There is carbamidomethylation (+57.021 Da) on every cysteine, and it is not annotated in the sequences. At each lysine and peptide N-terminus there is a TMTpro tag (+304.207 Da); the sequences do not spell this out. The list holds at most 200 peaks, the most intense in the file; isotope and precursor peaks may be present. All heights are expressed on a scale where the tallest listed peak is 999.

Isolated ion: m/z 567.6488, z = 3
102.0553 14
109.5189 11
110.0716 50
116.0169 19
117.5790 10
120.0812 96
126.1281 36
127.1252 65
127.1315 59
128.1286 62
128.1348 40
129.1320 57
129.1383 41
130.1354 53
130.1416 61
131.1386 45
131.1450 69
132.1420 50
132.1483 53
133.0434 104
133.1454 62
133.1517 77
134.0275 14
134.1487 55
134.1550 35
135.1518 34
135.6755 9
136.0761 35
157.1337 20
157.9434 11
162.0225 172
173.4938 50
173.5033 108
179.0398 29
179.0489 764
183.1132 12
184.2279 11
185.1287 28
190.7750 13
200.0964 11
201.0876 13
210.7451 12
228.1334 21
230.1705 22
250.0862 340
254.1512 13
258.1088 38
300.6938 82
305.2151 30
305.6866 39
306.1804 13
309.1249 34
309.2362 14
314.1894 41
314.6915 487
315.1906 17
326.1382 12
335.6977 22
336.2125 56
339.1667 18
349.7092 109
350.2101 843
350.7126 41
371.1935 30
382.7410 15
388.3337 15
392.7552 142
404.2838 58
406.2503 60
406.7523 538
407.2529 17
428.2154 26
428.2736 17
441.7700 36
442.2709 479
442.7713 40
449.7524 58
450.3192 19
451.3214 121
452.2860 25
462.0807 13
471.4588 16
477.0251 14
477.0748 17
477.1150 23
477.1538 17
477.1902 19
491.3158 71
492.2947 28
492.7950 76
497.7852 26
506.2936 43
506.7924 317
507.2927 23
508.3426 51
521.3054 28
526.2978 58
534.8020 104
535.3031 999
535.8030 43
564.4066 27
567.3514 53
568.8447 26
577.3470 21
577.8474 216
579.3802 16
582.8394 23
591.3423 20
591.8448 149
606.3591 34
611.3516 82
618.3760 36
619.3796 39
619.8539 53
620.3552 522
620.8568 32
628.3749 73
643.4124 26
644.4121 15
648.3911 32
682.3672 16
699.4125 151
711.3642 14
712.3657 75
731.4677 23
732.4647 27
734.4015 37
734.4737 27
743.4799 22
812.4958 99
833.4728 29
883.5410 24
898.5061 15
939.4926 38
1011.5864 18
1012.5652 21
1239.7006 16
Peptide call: VSHALAEGLGVIAC
How sure: 99%
Formula: C68[13C]7H126N18[15N]2O22S | Theoretical neutral mass: 1699.9252 Da | Precursor mass error: -0.4 ppm | Matched intensity: 72% | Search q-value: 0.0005 | Source protein: Triosephosphate isomerase (Tpi1, P17751) | Protein's organism: Mus musculus | Observed mass: 1699.925 Da | Specificity: one end was not made by the enzyme | Residues whose order the peaks leave open: V11-I12
What each peak is:
mz,ion
179.05,y1
250.09,y2
404.28,b1
491.32,b2
628.37,b3
314.69,b3++
699.41,b4
350.21,b4++
812.50,b5
406.75,b5++
883.54,b6
442.27,b6++
506.79,b7++
535.30,b8++
591.84,b9++
1239.70,b10
620.36,b10++
305.69,b3-H2O++
497.79,b7-H2O++
526.30,b8-H2O++
582.84,b9-H2O++
611.35,b10-H2O++
157.13,int(AL-CO)
185.13,int(AL)
201.09,int(AE)
228.13,int(GLG)
258.11,int(AEG)
371.19,int(LAEG)
102.06,E immonium
110.07,H immonium
133.04,C(cam) immonium
305.22,intact tag
126.13,reporter
127.13,reporter
127.13,reporter
128.13,reporter
128.13,reporter
129.13,reporter
129.14,reporter
130.14,reporter
130.14,reporter
131.14,reporter
131.15,reporter
132.14,reporter
132.15,reporter
133.15,reporter
133.15,reporter
134.15,reporter
134.16,reporter
135.15,reporter
315.19,b3++ isotope
350.71,b4++ isotope
407.25,b5++ isotope
442.77,b6++ isotope
507.29,b7++ isotope
535.80,b8++ isotope
620.86,b10++ isotope

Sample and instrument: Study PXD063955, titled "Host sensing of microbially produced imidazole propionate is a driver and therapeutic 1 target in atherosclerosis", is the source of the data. Species sampled: Mus musculus. The digesting enzyme was trypsin. Instrument and fragmentation method: Orbitrap Fusion, HCD.